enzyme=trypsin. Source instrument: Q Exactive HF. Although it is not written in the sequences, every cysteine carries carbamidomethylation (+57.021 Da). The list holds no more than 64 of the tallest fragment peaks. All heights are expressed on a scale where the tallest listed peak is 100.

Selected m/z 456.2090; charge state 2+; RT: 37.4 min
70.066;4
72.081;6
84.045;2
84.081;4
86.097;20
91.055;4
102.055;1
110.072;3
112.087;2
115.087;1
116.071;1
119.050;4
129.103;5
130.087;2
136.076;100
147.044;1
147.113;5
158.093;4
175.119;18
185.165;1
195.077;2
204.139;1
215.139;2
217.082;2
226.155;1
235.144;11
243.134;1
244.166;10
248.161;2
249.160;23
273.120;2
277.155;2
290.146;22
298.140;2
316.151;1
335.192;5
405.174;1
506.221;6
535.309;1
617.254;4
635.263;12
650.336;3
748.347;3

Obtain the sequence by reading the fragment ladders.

With m/z 456.2090 and charge 2+, the precursor has a neutral mass of 910.403 Da.

For the y series, read from the C-terminus and start from water plus a proton (19.018):
y1 175.119: +156.101 = R
y2 290.146: +115.027 = D
y3 405.174: +115.028 = D
y4 506.221: +101.047 = T
y5 635.263: +129.042 = E
y6 748.347: +113.084 = L/I
Gap from the last y ion to MH+: 163.06 = Y

Answer: the peptide is YLETDDR, with calculated mass 910.403 Da. The masses do not tell L from I, so that choice is not read from the ladders.

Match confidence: confident, 99%
Fragment annotation: 84.045 [imm(E-H2O)]; 86.097 [imm(L/I)]; 102.055 [imm(E)]; 112.087 [imm(R-NH3)]; 136.076 [imm(Y)]; 158.093 [y1-NH3]; 175.119 [y1]; 215.139 [int LE-CO]; 217.082 [int TD]; 243.134 [int LE]; 249.160 [a2]; 273.120 [y2-NH3]; 277.155 [b2]; 290.146 [y2]; 405.174 [y3]; 506.221 [y4]; 617.254 [y5-H2O]; 635.263 [y5]; 748.347 [y6]